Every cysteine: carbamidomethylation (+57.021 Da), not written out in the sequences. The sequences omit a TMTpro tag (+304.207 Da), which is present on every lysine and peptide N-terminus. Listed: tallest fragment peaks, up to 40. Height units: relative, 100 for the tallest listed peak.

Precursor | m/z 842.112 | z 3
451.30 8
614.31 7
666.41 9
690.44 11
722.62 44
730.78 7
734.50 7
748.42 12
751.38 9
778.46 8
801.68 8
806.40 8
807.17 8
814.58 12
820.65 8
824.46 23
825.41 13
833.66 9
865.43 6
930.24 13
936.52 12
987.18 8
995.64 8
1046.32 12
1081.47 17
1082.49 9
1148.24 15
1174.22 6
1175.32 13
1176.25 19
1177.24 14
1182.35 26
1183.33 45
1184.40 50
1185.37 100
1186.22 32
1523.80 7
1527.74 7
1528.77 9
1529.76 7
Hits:
1. ETSESQDSEKENTK - near certain, 99%
Mods: only the fixed ones
Intensity explained: 25%
Protein: Small ribosomal subunit protein mS31 (MRPS31, Q92665)
Position in protein: 83-96
Protein's organism: Homo sapiens
Precursor neutral mass: 2523.314 Da
Stretches of unproven order: S3-E4, S5-D7, S8-E9
Annotated peaks: 451.30 = y1+, 666.41 = y3+, 614.31 = y5++, 722.62 = y7++, 995.64 = y12++, 1046.32 = y13++, 751.38 = b4+, 1081.47 = b7+, 865.43 = b10++, 930.24 = b11++, 987.18 = b12++, 778.46 = y4-NH3+, 1082.49 = b7+ isotope

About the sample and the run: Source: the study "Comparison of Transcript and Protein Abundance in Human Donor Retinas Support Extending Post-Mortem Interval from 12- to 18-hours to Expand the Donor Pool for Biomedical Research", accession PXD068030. organism=Homo sapiens. Recorded for this sample: material: retina (macular punch inferior to fovea); mixed in multiplex: post-mortem interval 12 h and 18 h, 7 donors; fraction: high pH fraction 21% acetonitrile. Digestion: trypsin. The spectra come from Orbitrap Eclipse, and fragmentation was by CID. Fragments were measured at unit resolution, so match them within 0.5 m/z.